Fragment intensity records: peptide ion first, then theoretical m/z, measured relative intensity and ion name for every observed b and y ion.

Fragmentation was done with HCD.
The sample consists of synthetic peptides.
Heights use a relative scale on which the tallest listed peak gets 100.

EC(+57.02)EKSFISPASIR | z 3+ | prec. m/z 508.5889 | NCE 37
<peaks>
543.325|100.0 y5
630.357|51.5 y6
446.272|46.9 y4
272.166|40.0 y5++
375.235|21.9 y3
175.119|16.3 y1
290.081|6.4 b2
781.319|4.7 b6
743.441|4.7 y7
634.250|3.8 b5
315.682|3.4 y6++
288.203|3.2 y2
977.541|2.5 y9
419.123|2.1 b3
890.509|1.5 y8
547.218|1.1 b4
894.403|0.5 b7
553.322|0.4 y10++
</peaks>

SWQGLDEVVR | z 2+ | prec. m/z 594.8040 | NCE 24
<peaks>
787.431|100.0 y7
915.489|77.1 y8
274.119|71.3 b2
458.248|37.4 y8++
617.325|23.5 y5
402.177|17.8 b3
730.409|8.7 y6
175.119|8.6 y1
551.288|7.7 y9++
502.298|7.6 y4
274.187|6.5 y2
459.199|6.4 b4
373.256|5.3 y3
572.283|2.9 b5
1014.489|1.3 b9
687.310|0.8 b6
365.708|0.8 y6++
816.352|0.8 b7
</peaks>

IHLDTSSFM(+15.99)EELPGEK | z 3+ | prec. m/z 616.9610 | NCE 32
<peaks>
430.230|100.0 y4
801.399|37.6 y7
251.150|31.6 b2
543.314|22.7 y5
672.356|19.1 y6
754.373|15.5 b7
901.441|14.5 b8
948.434|13.5 y8
364.234|11.3 b3
333.177|9.9 y3
580.309|7.4 b5
479.261|6.9 b4
147.113|6.7 y1
474.721|6.5 y8++
667.341|5.0 b6
548.255|4.7 y9++
1048.477|3.4 b9
276.155|3.2 y2
1306.562|2.4 b11
524.742|2.2 b9++
589.263|2.1 b10++
240.134|1.8 b4++
334.174|1.7 b6++
215.618|1.6 y4++
1095.503|1.3 y9
1177.519|1.2 b10
451.224|1.0 b8++
758.853|0.9 b13++
1182.535|0.7 y10
743.324|0.5 y13++
</peaks>

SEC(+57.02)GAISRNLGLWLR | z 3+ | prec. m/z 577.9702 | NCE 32
<peaks>
758.414|100.0 y13++
678.399|63.2 y12++
614.370|17.0 y10++
217.082|14.5 b2
557.828|14.2 y9++
649.888|12.9 y11++
644.388|10.0 y5
175.119|4.7 y1
474.282|4.3 y3
377.113|3.2 b3
822.936|2.5 y14++
871.515|2.1 y7
587.366|1.8 y4
514.312|1.5 y8++
288.203|1.3 y2
757.472|1.1 y6
975.431|0.9 b9
505.171|0.5 b5
434.134|0.3 b4
</peaks>

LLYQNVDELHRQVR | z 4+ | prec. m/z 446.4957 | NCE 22
<peaks>
526.783|100.0 y8++
519.602|75.0 y12+++
633.339|40.0 y10++
227.175|19.6 b2
469.270|18.1 y7++
557.297|12.1 y13+++
576.318|12.0 y9++
697.368|11.6 y11++
632.340|11.1 b5
518.297|5.5 b4
465.248|5.3 y11+++
384.548|4.7 y9+++
404.749|4.6 y6++
351.525|2.7 y8+++
348.207|2.7 y5++
778.900|2.0 y12++
422.562|1.6 y10+++
390.239|1.6 b3
279.677|1.1 y4++
175.119|0.9 y1
313.182|0.8 y7+++
270.168|0.4 y6+++
731.409|0.3 b6
402.246|0.2 y3
846.436|0.2 b7
536.955|0.1 b13+++
975.478|0.1 b8
274.187|0.1 y2
232.474|0.1 y5+++
</peaks>

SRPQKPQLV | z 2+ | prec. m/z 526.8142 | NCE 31
<peaks>
597.347|100.0 b5
468.275|58.3 b8++
244.140|48.4 b2
469.252|47.3 b4
456.282|35.9 y4
822.458|30.2 b7
809.488|24.5 y7
411.733|19.6 b7++
231.170|19.1 y2
347.703|14.0 b6++
405.248|11.5 y7++
584.377|8.5 y5
694.399|6.3 b6
118.086|4.6 y1
356.721|4.1 y6++
359.229|3.4 y3
</peaks>

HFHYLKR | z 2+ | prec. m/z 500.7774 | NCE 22
<peaks>
716.420|100.0 y5
285.135|76.0 b2
432.248|52.4 y6++
863.489|22.7 y6
175.119|21.6 y1
826.436|18.5 b6
579.361|14.9 y4
358.714|8.0 y5++
422.194|7.2 b3
585.257|3.0 b4
698.341|2.5 b5
416.298|1.9 y3
303.214|1.6 y2
</peaks>

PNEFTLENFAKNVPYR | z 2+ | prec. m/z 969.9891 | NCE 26
<peaks>
435.235|100.0 y3
1237.632|65.3 y10
1108.590|47.7 y9
847.478|33.1 y7
864.441|31.9 y14++
341.146|19.0 b3
648.346|18.9 y5
589.262|17.2 b5
994.547|16.9 y8
534.303|16.2 y4
1350.716|15.9 y11
1504.743|13.5 b13
702.346|12.3 b6
175.119|12.0 y1
831.388|10.8 b7
488.214|10.0 b4
</peaks>

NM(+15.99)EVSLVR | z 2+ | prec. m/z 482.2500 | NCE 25
<peaks>
702.414|100.0 y6
474.303|77.2 y4
573.372|76.2 y5
262.086|51.0 b2
425.229|22.1 y7++
391.128|21.4 b3
175.119|13.4 y1
274.187|10.3 y2
387.271|10.2 y3
490.197|8.4 b4
849.450|2.1 y7
577.229|1.3 b5
789.381|0.9 b7
690.313|0.5 b6
351.711|0.3 y6++
237.655|0.2 y4++
</peaks>

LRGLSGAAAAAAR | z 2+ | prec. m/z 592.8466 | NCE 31
<peaks>
915.501|100.0 y11
584.352|84.9 b6
175.119|76.8 y1
745.395|44.8 y9
270.192|37.1 b2
1010.574|36.9 b12
658.363|31.1 y8
434.754|29.6 b10++
399.235|25.5 b9++
868.500|25.0 b10
939.537|23.3 b11
797.463|18.8 b9
536.305|15.9 y12++
530.305|14.0 y6
470.272|13.1 b11++
726.426|12.1 b8
858.479|10.9 y10
601.342|8.8 y7
459.267|8.0 y5
363.716|6.8 b8++
655.389|6.7 b7
388.230|5.7 y4
246.156|5.0 y2
317.193|4.3 y3
440.298|4.2 b4
327.214|3.8 b3
505.791|3.1 b12++
527.330|2.4 b5
</peaks>

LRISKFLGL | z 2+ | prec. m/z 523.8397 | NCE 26
<peaks>
429.782|100.0 b7++
467.298|55.6 y8++
745.472|36.4 b6
598.404|33.4 b5
458.292|26.8 b8++
189.123|23.3 y2
858.556|17.9 b7
302.207|17.3 y3
373.240|10.2 b6++
449.276|9.0 y4
777.487|8.1 y7
470.309|7.8 b4
132.102|6.9 y1
270.192|6.1 b2
383.277|3.3 b3
664.403|2.7 y6
933.588|2.3 y8
577.371|2.1 y5
389.247|1.9 y7++
</peaks>

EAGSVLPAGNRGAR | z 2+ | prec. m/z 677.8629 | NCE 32
<peaks>
798.433|100.0 y8
613.342|97.6 y13++
399.720|62.2 y8++
782.404|49.0 b9
175.119|38.7 y1
456.262|30.3 y9++
911.517|25.8 y9
345.140|23.4 b4
444.209|23.2 b5
577.823|22.3 y12++
1180.607|21.2 b13
303.178|17.6 y3
258.108|12.7 b3
557.293|9.1 b6
505.796|9.1 y10++
201.087|8.3 b2
549.312|8.1 y11++
1010.585|7.6 y10
701.380|6.3 y7
1052.548|5.8 b11
630.343|5.6 y6
459.279|4.0 y4
246.156|3.8 y2
1109.570|3.1 b12
1154.639|2.3 y12
</peaks>